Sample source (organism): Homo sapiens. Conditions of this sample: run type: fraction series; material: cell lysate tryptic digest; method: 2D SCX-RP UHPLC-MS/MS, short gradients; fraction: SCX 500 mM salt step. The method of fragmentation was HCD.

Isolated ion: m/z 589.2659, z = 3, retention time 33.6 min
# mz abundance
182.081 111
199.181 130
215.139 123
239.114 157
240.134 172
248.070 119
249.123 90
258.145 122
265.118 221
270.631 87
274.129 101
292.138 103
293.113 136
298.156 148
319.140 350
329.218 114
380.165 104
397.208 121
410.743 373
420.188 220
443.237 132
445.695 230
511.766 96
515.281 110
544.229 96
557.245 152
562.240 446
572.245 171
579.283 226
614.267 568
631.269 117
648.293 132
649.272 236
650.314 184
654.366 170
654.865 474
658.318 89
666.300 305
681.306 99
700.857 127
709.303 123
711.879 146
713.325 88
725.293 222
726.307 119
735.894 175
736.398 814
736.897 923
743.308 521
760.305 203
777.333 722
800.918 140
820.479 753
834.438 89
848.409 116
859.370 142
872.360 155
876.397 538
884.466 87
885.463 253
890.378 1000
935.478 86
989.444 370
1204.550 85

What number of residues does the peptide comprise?
Residue count: 14.

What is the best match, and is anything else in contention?
KWSC[Carbamidomethyl]SQVFEGHTHY (firm, 99%)

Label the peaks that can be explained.
mz,ion
182.08,y1
319.14,y2
420.19,y3
557.25,y4
614.27,y5
743.31,y6
890.38,y7
445.70,y7++
989.44,y8
1204.55,y10
726.31,y12++
562.24,b4
649.27,b5
777.33,b6
876.40,b7
725.29,y6-H2O
872.36,y7-H2O
298.16,b2-NH3
544.23,b4-H2O
631.27,b5-H2O
760.31,b6-NH3
380.17,b6-H2O++
859.37,b7-NH3
848.41,a7
239.11,HT internal
248.07,SC[Carbamidomethyl] internal

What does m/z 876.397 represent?
The peak at m/z 876.397 belongs to b7, i.e. the first 7 residues (KWSCSQV), charge 1+.

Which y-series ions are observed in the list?
y1, y2, y3, y4, y5, y6, y7, y8, y10 and y12.

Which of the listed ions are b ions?
b4, b5, b6 and b7.

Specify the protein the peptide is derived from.
Coatomer subunit beta' (COPB2, P35606), residues 131 to 144.